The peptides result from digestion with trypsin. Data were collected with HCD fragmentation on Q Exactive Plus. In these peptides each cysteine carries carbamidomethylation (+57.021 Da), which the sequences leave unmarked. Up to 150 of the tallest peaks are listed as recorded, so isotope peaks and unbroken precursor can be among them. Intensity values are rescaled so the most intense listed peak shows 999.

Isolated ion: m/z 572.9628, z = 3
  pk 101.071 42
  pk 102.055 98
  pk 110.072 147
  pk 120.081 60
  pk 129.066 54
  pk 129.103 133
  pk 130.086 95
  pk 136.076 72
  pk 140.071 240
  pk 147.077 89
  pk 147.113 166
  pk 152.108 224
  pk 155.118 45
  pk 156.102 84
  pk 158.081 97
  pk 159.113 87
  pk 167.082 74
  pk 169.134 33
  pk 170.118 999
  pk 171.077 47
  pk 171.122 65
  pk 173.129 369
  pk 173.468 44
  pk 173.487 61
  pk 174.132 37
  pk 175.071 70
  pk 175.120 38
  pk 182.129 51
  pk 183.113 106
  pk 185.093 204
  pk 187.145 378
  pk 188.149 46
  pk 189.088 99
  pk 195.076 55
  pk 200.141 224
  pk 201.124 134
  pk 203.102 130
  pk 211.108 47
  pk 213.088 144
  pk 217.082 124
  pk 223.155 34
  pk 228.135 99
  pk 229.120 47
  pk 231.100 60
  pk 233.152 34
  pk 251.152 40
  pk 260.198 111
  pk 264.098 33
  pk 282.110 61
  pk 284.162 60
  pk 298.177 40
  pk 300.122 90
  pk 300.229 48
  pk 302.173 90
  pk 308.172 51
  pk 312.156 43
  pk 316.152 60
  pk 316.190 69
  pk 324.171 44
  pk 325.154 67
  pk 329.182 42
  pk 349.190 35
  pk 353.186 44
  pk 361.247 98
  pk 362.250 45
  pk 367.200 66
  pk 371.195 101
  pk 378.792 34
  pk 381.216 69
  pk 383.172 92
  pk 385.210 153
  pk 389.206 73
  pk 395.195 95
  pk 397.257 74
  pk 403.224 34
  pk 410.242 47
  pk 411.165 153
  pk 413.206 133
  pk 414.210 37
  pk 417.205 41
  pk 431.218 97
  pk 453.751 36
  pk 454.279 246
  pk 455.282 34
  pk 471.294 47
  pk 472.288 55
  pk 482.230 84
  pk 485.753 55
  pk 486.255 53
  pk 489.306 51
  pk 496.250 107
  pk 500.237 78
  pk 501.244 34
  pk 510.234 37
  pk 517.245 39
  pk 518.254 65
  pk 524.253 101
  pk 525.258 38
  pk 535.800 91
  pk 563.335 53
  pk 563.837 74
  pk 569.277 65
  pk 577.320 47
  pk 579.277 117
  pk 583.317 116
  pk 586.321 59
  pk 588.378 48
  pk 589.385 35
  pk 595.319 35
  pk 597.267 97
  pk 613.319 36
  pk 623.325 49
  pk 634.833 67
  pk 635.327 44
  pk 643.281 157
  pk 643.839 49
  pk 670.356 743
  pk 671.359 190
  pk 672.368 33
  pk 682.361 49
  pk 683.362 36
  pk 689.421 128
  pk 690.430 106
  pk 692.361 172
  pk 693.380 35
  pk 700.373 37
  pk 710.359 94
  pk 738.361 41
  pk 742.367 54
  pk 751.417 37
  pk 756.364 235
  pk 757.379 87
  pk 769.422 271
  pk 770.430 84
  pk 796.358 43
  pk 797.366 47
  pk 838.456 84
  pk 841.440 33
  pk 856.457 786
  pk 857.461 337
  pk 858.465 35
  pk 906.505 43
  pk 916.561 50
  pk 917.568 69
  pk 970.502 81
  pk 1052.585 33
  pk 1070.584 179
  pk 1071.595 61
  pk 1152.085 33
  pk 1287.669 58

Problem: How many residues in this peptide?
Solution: The peptide has 15 residues.

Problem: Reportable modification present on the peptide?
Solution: Yes. Modification entry: hydroxyisobutyrylation on K7.

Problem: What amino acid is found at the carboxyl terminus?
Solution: Lysine [K].

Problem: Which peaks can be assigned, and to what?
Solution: y1 +K 147.113, y2 +L 260.198, y3 +H 397.257, y4 +G 454.279, y5 +E 583.317, y6 +S 670.356, y7 +V 769.422, y7++ 385.210, y8 +S 856.457, y9 +K(hib) 1070.584, y9++ 535.800, y10++ +T 586.321, y11++ +D 643.839, y12++ +L 700.373, b2 +ET 231.100, b4 +SL 431.218, y1-H2O 129.103, y1-NH3 130.086, y7-H2O 751.417, y8-H2O 838.456, y9-H2O 1052.585, y10-H2O++ 577.320, y11-H2O++ 634.833, y11-NH3++ 635.327, b2-H2O 213.088, b3-H2O 300.122, b4-H2O 413.206, a1 102.055, a2 203.102, internal-TSL-H2O 284.162, internal-TSL 302.173, internal-GHL 308.172, internal-SLD 316.152, internal-SEGH 411.165, imm(H) 110.072, b4-H2O 13C 414.210, y4 13C 455.282, y6 13C 671.359, y6 13C2 672.368, y7 13C 770.430, y8 13C 857.461, y8 13C2 858.465, y9 13C 1071.595

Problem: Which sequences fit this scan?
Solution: ETSLDTK(hib)SVSEGHLK 90%

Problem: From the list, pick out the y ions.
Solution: y1, y2, y3, y4, y5, y6, y7, y8, y9, y10, y11 and y12.